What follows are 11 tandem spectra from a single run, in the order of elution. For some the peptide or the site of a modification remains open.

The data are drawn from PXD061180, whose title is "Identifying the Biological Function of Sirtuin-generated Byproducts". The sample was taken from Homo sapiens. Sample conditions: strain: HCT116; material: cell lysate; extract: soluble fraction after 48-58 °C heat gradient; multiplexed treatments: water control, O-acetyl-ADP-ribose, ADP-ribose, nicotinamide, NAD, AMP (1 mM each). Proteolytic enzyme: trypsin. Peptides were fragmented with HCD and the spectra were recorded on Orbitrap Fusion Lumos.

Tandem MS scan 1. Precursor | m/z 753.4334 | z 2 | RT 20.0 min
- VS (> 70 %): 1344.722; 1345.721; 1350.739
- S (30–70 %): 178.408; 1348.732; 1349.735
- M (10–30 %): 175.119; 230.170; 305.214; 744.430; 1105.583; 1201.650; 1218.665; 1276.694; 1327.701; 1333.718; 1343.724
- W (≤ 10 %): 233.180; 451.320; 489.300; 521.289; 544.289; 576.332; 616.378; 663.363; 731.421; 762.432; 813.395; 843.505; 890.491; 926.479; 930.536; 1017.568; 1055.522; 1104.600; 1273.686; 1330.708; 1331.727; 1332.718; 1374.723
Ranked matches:
#1 [TMTpro]-PSSSVQGTGLIR, secure, 99%
Molecular formula: C58[13C]7H113N17[15N]2O21; Calculated mass: 1504.8534 Da; Share of listed intensity explained: 20%; Organism: Homo sapiens
Ion assignments:
175.119  y1
305.214  intact tag
489.300  b2
544.289  y11-NH3²⁺
576.332  b3
616.378  y6
663.363  b4
744.430  y7
762.432  b5
843.505  y8
890.491  b6
930.536  y9
1017.568  y10
1104.600  y11
1105.583  b9
1218.665  b10

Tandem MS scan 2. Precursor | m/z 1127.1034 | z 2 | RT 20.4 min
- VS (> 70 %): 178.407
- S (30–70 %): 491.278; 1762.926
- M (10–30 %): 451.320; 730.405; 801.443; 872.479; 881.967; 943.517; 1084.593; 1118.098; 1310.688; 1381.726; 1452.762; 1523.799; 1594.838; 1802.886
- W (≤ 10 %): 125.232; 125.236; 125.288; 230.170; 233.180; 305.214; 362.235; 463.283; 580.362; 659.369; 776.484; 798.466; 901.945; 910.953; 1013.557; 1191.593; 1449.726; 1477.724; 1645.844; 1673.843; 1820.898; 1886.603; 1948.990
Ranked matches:
#1 [TMTpro]-GEPAAAAAPEAGASPVEK[TMTpro] and a sodium ion in place of a proton (+21.982 Da), position not fixed by the fragments, probable, 90%
Organism: Homo sapiens
Ion assignments:
305.214  intact tag
362.235  b1
451.320  y1
463.283  a2
491.278  b2
580.362  y2
659.369  b4
730.405  b5
776.484  y4
801.443  b6
872.479  b7
881.967  y16²⁺
943.517  b8
1118.098  prec-H2O²⁺
1191.593  b10
1310.688  y10
1381.726  y11
1449.726  a14
1452.762  y12
1477.724  b14
1523.799  y13
1594.838  y14
1645.844  a16
1673.843  b16
1762.926  y16
1802.886  b17

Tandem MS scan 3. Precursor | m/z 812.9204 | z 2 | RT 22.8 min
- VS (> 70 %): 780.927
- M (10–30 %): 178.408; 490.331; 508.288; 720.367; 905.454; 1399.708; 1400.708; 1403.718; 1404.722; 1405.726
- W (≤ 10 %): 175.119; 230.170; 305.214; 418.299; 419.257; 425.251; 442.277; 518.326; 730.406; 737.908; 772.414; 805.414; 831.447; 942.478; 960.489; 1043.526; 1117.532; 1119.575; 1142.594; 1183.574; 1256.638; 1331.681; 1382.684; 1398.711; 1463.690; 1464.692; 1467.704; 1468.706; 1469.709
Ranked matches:
#1 [TMTpro]-NVM[Oxidation]EQFNPGLR, favoured, 75%
Ion assignments:
175.119  y1
305.214  intact tag
419.257  b1
425.251  y4-NH3
442.277  y4
490.331  a2
518.326  b2
730.406  b4-CH4SO
780.927  prec-CH4SO²⁺
831.447  y7
942.478  y8-H2O
960.489  y8
1043.526  y9-CH4SO
1119.575  b7-CH4SO
1142.594  y10-CH4SO
1183.574  b7

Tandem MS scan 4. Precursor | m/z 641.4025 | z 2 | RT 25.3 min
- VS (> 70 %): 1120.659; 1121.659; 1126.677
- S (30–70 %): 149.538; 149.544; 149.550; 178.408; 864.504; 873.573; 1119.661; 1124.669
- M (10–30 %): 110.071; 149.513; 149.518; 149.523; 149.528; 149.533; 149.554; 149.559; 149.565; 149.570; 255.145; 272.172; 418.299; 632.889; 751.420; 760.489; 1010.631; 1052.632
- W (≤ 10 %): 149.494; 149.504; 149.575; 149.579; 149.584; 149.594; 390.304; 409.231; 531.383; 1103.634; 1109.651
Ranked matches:
#1 [TMTpro]-ILTQLHPR, secure, 98%
Molecular formula: C52[13C]7H101N15[15N]2O14; Calculated mass: 1280.7889 Da; Share of listed intensity explained: 22%; Organism: Homo sapiens
Ion assignments:
110.071  H immonium
255.145  y2-NH3
272.172  y2
390.304  a1
409.231  y3
418.299  b1
531.383  b2
632.889  prec-NH3²⁺
751.420  y6
760.489  b4
864.504  y7
873.573  b5
1010.631  b6

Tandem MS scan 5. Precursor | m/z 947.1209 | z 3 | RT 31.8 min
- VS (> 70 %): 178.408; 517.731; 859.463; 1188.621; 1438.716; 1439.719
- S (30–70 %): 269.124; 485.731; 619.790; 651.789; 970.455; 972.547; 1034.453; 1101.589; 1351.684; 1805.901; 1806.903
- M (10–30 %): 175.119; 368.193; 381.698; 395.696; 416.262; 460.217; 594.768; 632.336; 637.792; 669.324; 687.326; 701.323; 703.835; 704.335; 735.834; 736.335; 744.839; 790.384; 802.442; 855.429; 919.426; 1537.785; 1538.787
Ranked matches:
#1 [TMTpro]-NM[Oxidation]SHEDPGNVSYSEIGGLSEQIR, secure, 99%
Molecular formula: C112[13C]7H188N32[15N]2O44S; Calculated mass: 2838.3415 Da; Share of listed intensity explained: 82%; Organism: Homo sapiens
Ion assignments:
175.119  y1
269.124  internal PGN
368.193  internal PGNV
395.696  b4²⁺
416.262  y3
460.217  b5²⁺
517.731  b6²⁺
594.768  b8²⁺
632.336  y5
651.789  b9²⁺
701.323  b10²⁺
735.834  b11-H2O²⁺
736.335  b11-H2O²⁺+i
744.839  b11²⁺
790.384  b4
802.442  y7
855.429  b5-CH4SO
859.463  y8
919.426  b5
970.455  b6-CH4SO
972.547  y9
1034.453  b6
1101.589  y10
1188.621  y11
1351.684  y12
1438.716  y13
1439.719  y13+i
1537.785  y14
1538.787  y14+i
1805.901  y17
1806.903  y17+i

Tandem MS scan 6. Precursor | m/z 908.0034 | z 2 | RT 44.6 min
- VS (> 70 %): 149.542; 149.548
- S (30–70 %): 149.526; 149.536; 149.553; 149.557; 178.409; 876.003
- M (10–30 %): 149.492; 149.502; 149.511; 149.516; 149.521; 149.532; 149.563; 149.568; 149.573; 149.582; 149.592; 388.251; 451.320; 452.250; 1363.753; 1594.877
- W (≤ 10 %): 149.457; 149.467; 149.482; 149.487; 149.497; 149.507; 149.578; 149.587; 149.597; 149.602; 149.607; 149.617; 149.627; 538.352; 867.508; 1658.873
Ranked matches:
#1 [TMTpro]-M[Oxidation]PWNVDTLSK[TMTpro], favoured, 65%
Ion assignments:
451.320  y1
452.250  b1
538.352  y2
867.508  y5
876.003  prec-CH4SO²⁺
1363.753  y9

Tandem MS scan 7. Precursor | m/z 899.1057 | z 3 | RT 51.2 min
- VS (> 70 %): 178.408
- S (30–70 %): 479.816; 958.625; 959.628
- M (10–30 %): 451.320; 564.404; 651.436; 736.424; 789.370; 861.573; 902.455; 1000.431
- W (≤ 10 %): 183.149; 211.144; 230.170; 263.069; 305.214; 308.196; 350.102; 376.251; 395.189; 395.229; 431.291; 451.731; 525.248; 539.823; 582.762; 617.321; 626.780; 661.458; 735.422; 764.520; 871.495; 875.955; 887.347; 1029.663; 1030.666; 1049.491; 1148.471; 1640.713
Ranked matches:
#1 [TMTpro]-AGS[Phospho]DGDIM[Oxidation]DSSTEAPPISIK[TMTpro], probable, 90%
Molecular formula: C98[13C]14H186N23[15N]4O44PS; Calculated mass: 2694.2956 Da; Share of listed intensity explained: 64%; Organism: Homo sapiens
Ion assignments:
183.149  internal PI-CO
211.144  internal PI
263.069  internal M[Oxidation]D
305.214  intact tag
308.196  internal PPI
350.102  internal M[Oxidation]DS
376.251  b1
395.229  internal PPIS
431.291  y5²⁺
451.320  y1
479.816  y6²⁺
564.404  y2
617.321  b4-H3PO4
651.436  y3
764.520  y4
789.370  b6-H3PO4
861.573  y5
887.347  b6
902.455  b7-H3PO4
958.625  y6
959.628  y6+i
1000.431  b7
1029.663  y7
1030.666  y7+i
1049.491  b8-H3PO4

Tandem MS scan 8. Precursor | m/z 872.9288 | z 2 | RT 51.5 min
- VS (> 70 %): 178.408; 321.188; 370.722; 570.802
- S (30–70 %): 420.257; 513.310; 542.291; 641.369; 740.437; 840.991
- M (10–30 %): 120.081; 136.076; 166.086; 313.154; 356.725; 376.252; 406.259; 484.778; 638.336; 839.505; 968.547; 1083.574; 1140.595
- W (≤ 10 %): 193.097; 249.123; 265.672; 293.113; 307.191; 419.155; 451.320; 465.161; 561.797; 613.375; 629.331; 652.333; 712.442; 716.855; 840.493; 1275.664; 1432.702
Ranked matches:
#1 [TMTpro]-AHQVVEDGYEFF, secure, 99%
Molecular formula: C75[13C]7H114N16[15N]2O24; Calculated mass: 1743.8429 Da; Share of listed intensity explained: 47%
Ion assignments:
120.081  F immonium
136.076  Y immonium
166.086  y1
293.113  internal YE
313.154  y2
376.252  b1
465.161  internal EDGY
484.778  b6²⁺
513.310  b2
542.291  b7²⁺
561.797  b8-H2O²⁺
570.802  b8²⁺
613.375  a3
641.369  b3
652.333  b9²⁺
712.442  a4
716.855  b10²⁺
740.437  b4
839.505  b5
968.547  b6
1083.574  b7
1140.595  b8
1432.702  b10

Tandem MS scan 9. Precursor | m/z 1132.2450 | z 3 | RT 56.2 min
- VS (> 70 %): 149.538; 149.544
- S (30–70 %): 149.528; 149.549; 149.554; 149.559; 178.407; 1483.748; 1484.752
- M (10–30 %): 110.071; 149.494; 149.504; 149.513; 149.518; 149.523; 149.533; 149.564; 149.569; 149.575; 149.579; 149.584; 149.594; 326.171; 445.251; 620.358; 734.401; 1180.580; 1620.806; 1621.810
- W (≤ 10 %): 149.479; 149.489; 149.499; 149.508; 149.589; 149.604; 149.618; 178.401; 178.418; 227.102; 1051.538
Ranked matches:
#1 [TMTpro]-SIDNPGYEPEVVAVHPGGDTVAIGGVDGNVR, uncertain, 60%
Ion assignments:
110.071  H immonium
445.251  y4
620.358  b3
734.401  b4
1051.538  b7
1180.580  b8
1483.748  y16
1484.752  y16+i
1620.806  y17
1621.810  y17+i

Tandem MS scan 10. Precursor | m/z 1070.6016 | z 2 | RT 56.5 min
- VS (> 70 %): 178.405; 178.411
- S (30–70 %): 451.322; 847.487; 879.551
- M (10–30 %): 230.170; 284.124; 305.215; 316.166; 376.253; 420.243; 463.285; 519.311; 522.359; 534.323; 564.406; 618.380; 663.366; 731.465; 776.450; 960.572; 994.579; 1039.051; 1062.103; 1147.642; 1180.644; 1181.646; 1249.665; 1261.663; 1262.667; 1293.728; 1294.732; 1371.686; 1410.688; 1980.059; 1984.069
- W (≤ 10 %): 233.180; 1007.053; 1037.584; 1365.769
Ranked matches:
#1 [TMTpro]-ASAELALGEN[Deamidated]SEVLK[TMTpro], secure, 99%
Molecular formula: C81[13C]14H160N18[15N]4O32; Calculated mass: 2139.1920 Da; Share of listed intensity explained: 45%; Organism: Homo sapiens
Ion assignments:
305.215  intact tag
376.253  b1
451.322  y1
463.285  b2
534.323  b3
564.406  y2
663.366  b4
776.450  b5
847.487  b6
879.551  y5
960.572  b7
994.579  y6
1062.103  prec-NH3²⁺
1180.644  y8
1261.663  b10
1262.667  b10+i
1293.728  y9
1294.732  y9+i

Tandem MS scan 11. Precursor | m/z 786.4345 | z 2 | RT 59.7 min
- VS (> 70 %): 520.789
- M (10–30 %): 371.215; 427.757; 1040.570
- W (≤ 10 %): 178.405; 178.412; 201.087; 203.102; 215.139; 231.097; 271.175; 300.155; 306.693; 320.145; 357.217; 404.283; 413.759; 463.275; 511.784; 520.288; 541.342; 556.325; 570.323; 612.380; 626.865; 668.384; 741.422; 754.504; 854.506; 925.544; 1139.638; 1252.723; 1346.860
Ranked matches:
#1 [TMTpro]-VHAELADVLTEA, secure, 99%
Molecular formula: C63[13C]7H115N15[15N]2O23; Calculated mass: 1570.8527 Da; Share of listed intensity explained: 72%; Organism: Homo sapiens
Ion assignments:
201.087  y2-H2O
203.102  internal TE-CO
215.139  internal LT
231.097  internal TE
300.155  internal LAD
320.145  y3
404.283  b1
463.275  b6²⁺
511.784  b7-H2O²⁺
520.789  b7²⁺
541.342  b2
570.323  b8²⁺
612.380  b3
626.865  b9²⁺
668.384  b10-H2O²⁺
741.422  b4
854.506  b5
925.544  b6
1040.570  b7
1139.638  b8
1252.723  b9